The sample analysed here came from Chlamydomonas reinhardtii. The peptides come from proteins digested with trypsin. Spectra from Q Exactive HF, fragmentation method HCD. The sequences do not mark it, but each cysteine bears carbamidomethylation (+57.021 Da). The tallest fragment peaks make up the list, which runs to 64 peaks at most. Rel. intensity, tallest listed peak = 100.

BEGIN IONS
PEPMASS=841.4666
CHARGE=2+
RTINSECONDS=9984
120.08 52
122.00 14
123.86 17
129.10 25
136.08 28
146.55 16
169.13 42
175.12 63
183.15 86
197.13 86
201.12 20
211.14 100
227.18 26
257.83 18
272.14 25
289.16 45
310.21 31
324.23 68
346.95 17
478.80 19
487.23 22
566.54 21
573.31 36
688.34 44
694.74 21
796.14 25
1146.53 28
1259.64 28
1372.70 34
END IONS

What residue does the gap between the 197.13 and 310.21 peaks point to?
The interval measures 113.08 and matches leucine or isoleucine (L/I), residue mass 113.08.

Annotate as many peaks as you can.
169.13  a2
175.12  y1
183.15  int. PI-CO
197.13  b2
211.14  int. PI
227.18  int. IL
272.14  y2-NH3
289.16  y2
310.21  b3
324.23  int. PIL
573.31  y5
688.34  y6
1146.53  y10
1259.64  y11
1372.70  y12

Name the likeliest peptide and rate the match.
VPILLETIDDLGNNR [99%]